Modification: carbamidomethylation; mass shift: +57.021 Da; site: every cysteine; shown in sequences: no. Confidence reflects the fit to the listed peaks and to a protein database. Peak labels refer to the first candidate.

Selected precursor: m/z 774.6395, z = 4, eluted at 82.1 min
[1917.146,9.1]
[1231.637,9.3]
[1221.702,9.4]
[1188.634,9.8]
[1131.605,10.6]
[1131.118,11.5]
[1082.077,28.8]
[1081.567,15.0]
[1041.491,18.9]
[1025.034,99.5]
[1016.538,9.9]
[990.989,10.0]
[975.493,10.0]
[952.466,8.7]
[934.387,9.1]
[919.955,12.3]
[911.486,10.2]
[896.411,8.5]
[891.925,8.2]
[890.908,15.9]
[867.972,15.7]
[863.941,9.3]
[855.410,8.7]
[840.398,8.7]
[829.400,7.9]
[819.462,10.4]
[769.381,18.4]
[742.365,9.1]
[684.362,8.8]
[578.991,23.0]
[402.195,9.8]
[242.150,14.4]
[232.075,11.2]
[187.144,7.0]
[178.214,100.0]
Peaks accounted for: 232.075 is b2, 402.195 is int. VTSN, 742.365 is y11²⁺, 829.400 is y7, 919.955 is y14²⁺, 934.387 is b9, 1016.538 is y16-NH3²⁺, 1025.034 is y16²⁺, 1081.567 is y17²⁺, 1082.077 is y17²⁺+i, 1131.118 is y18²⁺, 1231.637 is y20²⁺
Assignment: ACDSVTSNVLPLLLEQFHK[GG]HSQSSQR, probability 0.90
Modifications: a diglycine remnant of ubiquitin on K19
Molecular formula: C131H211N41O44S
Monoisotopic mass: 3094.5254 Da
Error: +1.1 ppm
Intensity explained: 40%
Cleavages seen: 8 of 25
Source protein: MMS19 nucleotide excision repair protein homolog (MMS19, Q96T76)
Residues: 385-410
Protein's organism: Homo sapiens
Observed mass: 3094.529 Da
Order not shown by the fragments: A1-C2, D3-T6, S7-N8, P11-L12, L13-E15, Q16-K19, H20-R26

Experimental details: The material is from Homo sapiens. The peptides result from digestion with trypsin. For these measurements the instrument was Orbitrap Fusion Lumos and fragmentation was done by HCD.